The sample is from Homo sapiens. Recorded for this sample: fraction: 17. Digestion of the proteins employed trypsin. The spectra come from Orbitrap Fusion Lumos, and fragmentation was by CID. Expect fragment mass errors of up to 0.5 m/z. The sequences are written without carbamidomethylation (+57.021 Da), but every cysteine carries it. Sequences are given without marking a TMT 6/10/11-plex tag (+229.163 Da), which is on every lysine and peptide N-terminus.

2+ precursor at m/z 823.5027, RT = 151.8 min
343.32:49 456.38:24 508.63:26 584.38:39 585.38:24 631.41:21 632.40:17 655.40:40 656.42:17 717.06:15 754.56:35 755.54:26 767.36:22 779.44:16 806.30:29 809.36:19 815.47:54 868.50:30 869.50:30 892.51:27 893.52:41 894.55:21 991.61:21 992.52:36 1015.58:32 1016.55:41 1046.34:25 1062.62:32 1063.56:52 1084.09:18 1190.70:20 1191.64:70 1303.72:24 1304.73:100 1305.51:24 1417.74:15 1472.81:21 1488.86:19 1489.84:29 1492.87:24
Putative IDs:
1. ILQAVNFPFLVR - high, 99%
PTMs: only the fixed ones
Formula: C77[13C]4H129N18[15N]O17
Precursor mass error: -0.6 ppm
Intensity explained: 38%
Bond coverage: 7 of 11
Protein: cAMP-dependent protein kinase catalytic subunit beta (PRKACB, P22694)
Organism: Homo sapiens
Explained peaks: 343.32 b_1; 456.38 b_2; 584.38 b_3; 631.41 y_5; 655.40 b_4; 656.42 b_4 M+1; 754.56 b_5; 815.47 precursor-NH3++; 868.50 b_6; 892.51 y_7; 991.61 y_8; 1015.58 b_7; 1062.62 y_9; 1190.70 y_10; 1303.72 y_11